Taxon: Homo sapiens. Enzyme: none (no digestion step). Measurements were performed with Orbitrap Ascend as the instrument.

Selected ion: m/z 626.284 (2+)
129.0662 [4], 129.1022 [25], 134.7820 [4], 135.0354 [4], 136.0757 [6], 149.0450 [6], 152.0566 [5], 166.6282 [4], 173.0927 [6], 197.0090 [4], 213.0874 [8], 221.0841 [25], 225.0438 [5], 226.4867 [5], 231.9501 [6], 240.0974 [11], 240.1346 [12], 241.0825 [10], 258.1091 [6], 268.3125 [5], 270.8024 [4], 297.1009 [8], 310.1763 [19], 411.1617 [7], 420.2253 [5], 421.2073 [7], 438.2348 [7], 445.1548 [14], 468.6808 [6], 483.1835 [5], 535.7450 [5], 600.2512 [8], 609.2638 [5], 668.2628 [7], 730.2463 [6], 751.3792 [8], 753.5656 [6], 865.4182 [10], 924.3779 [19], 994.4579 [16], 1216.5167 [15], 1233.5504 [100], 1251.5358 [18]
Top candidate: QEENGQQQKY
Match confidence: 0.99
Mods: none; Molecular formula: C51H78N16O21; Calculated monoisotopic mass: 1250.5527 Da; Bond coverage: 6 of 9; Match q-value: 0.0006; From protein: DNA polymerase lambda (POLL, Q9UGP5); Residues: 464-473; Precursor neutral mass: 1250.553 Da; Order taken from the database: Q1-E2, G5-Q7
Peak annotations: 310.1763 (y2) | 438.2348 (y3) | 751.3792 (y6) | 865.4182 (y7) | 994.4579 (y8) | 258.1091 (b2) | 535.7450 (b9++) | 420.2253 (y3-H2O) | 421.2073 (y3-NH3) | 240.0974 (b2-H2O) | 241.0825 (b2-NH3) | 483.1835 (b4-H2O) | 668.2628 (b6-H2O) | 924.3779 (b8-H2O) | 136.0757 (immonium Y)